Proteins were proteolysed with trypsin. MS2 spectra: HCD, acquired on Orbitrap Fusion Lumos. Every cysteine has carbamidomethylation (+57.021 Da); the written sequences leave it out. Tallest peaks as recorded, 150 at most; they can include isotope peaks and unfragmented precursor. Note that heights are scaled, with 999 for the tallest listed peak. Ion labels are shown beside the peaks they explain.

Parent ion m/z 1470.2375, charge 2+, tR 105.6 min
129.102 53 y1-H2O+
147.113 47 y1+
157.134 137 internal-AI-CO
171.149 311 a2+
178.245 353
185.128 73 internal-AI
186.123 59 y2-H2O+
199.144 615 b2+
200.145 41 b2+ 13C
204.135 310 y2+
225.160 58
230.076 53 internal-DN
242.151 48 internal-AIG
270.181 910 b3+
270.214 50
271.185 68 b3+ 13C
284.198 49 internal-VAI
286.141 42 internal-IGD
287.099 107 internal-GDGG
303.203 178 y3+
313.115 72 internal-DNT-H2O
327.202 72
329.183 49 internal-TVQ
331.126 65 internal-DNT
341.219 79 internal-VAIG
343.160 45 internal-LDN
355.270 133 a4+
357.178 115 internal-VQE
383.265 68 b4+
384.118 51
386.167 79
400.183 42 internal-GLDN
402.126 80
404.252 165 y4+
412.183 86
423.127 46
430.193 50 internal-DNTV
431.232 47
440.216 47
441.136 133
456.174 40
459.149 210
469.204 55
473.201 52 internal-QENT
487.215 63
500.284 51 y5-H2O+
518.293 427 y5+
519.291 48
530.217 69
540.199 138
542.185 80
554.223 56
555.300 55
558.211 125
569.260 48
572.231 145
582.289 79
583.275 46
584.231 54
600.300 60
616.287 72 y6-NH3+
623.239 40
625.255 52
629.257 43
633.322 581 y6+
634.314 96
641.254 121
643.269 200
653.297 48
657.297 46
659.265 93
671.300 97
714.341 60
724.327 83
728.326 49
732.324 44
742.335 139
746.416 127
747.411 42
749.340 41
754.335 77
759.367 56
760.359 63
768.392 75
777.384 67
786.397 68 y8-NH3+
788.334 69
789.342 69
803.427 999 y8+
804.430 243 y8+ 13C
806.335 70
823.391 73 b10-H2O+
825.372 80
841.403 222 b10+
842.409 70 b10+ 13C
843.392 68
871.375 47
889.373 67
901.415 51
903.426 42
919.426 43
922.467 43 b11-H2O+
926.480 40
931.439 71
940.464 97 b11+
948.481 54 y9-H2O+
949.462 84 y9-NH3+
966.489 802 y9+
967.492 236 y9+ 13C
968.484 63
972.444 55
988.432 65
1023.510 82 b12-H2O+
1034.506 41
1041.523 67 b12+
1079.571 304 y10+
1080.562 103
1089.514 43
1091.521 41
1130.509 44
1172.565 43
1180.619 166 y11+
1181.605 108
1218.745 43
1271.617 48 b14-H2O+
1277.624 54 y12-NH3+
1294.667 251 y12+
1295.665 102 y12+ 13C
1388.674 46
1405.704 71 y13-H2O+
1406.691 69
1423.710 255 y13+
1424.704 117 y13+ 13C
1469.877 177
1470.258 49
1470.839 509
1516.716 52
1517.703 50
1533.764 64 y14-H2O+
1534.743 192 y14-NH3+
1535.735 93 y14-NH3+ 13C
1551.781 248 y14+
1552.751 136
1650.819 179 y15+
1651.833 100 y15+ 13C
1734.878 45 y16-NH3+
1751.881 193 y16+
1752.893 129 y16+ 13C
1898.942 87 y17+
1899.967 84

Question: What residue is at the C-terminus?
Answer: Lysine [K].

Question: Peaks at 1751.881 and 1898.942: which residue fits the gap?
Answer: The separation is 147.061, consistent with phenylalanine (F) at residue mass 147.068.

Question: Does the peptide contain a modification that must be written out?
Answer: No.

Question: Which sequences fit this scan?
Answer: VVAIGDGGGDVTFTVQENTLYGLDNTVGK
How sure: confident

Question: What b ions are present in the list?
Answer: b2, b3, b4, b10, b11 and b12.

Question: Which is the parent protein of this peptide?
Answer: Copper amine oxidase-like protein (Moth_2343, Q2RG10), residues 178 to 206.